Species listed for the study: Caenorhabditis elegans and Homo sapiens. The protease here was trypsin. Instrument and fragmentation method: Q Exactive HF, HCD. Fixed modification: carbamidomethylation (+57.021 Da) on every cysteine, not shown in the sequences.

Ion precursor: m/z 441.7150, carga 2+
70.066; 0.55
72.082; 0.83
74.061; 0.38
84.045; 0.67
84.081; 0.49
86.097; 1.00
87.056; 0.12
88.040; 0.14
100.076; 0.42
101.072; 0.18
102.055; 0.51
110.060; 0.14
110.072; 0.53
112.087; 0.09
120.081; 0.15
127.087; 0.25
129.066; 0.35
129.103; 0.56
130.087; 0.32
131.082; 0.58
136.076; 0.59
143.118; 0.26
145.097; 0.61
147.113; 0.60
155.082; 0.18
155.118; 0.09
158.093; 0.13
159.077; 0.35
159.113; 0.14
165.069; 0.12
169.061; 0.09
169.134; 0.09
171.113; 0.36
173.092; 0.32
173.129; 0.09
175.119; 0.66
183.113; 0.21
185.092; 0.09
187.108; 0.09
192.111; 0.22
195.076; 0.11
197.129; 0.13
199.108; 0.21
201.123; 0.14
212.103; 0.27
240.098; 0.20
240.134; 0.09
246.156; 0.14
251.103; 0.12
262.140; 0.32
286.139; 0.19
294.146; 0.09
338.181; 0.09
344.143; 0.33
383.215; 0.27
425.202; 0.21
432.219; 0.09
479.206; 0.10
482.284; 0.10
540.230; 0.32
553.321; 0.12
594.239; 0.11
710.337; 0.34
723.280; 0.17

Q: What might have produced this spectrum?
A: ATGIDYDK [99%]

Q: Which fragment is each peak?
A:
immonium T: 74.061
immonium K-NH3: 84.081
immonium L/I: 86.097
immonium D: 88.040
y1-H2O: 129.103
y1-NH3: 130.087
immonium Y: 136.076
a2: 145.097
y1: 147.113
b2-H2O: 155.082
b2: 173.092
b3-H2O: 212.103
y2: 262.140
int GID: 286.139
y3: 425.202
y4: 540.230
y6: 710.337

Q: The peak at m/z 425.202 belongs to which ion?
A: m/z: 425.202 | Ion: y3 | Description: the last 3 residues (YDK), charge 1+

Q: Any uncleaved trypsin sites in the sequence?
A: No site was missed.

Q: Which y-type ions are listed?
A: y1, y2, y3, y4 and y6.